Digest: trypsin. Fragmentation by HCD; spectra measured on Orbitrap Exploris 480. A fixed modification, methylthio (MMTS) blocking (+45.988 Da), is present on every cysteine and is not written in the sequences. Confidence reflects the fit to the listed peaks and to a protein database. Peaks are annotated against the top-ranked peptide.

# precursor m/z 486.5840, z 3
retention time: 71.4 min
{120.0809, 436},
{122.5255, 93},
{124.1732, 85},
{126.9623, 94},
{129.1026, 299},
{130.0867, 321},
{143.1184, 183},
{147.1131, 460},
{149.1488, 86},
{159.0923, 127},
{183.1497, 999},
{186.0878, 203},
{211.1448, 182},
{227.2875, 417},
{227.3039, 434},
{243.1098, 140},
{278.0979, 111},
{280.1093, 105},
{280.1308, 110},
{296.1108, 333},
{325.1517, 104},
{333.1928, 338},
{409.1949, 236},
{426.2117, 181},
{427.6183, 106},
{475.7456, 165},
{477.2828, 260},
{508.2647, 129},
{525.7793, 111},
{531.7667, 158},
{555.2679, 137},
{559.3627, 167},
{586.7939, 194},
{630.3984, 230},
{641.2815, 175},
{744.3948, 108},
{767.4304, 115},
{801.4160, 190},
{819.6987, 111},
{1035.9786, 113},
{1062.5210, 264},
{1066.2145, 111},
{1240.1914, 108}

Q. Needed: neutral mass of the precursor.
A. 1456.730 Da, calculated as (m/z − 1.00728) × 3.

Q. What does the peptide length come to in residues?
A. Its length is 14 residues.

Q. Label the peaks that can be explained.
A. [(147.1131, "y1 +K"), (296.1108, "y2 +C"), (409.1949, "y3 +L"), (508.2647, "y4 +V"), (744.3948, "y6 +HV"), (801.4160, "y7 +G"), (1062.5210, "y10 +GGF"), (531.7667, "y10++"), (211.1448, "b2 +PL"), (426.2117, "b9++"), (475.7456, "b10++ +V"), (129.1026, "y1-H2O"), (130.0867, "y1-NH3"), (278.0979, "y2-H2O"), (183.1497, "a2"), (186.0878, "internal GQ"), (243.1098, "internal GQG"), (120.0809, "F immonium")]

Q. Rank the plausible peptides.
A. PLGQGGFGHVVLCK
Assignment confidence: confident

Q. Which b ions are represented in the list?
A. b2, b9 and b10.